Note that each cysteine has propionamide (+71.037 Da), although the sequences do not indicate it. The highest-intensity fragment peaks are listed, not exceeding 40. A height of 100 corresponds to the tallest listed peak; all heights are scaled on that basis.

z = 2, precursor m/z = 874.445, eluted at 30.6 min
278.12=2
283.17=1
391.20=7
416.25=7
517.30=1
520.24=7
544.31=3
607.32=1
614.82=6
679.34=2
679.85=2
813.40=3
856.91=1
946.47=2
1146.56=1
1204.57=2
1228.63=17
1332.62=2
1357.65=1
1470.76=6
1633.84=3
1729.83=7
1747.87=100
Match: NYLEPGKECVQPATK
ID confidence: 99%
Modifications: only the fixed ones | Chemical formula: C76H122N20O25S | Theoretical neutral mass: 1746.8611 Da | Bond coverage: 7 of 14 | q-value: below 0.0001 | Taxon: Homo sapiens | Precursor neutral mass: 1746.875 Da | Order not shown by the fragments: P5-K7, E8-V10, P12-K15
Labelled peaks: 278.12 (b2) | 283.17 (int PGK) | 391.20 (b3) | 416.25 (y4) | 520.24 (b4) | 544.31 (y5) | 614.82 (y11 2+) | 679.34 (y12 2+) | 679.85 (y12 2+ isotope) | 946.47 (y8) | 1204.57 (b10) | 1228.63 (y11) | 1332.62 (b11) | 1470.76 (y13) | 1633.84 (y14) | 1747.87 (prec)

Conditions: Species sampled: Homo sapiens. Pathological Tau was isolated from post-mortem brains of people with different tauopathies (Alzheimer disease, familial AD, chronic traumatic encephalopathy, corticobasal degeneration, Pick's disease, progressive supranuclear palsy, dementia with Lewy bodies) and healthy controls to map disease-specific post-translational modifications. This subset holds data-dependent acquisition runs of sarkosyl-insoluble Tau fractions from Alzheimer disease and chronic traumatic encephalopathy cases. Recorded for this sample: material: cerebral cortex; clinical group: Alzheimer disease; extract: sarkosyl-insoluble fraction. For digestion, trypsin was used. Acquisition instrument: timsTOF Pro.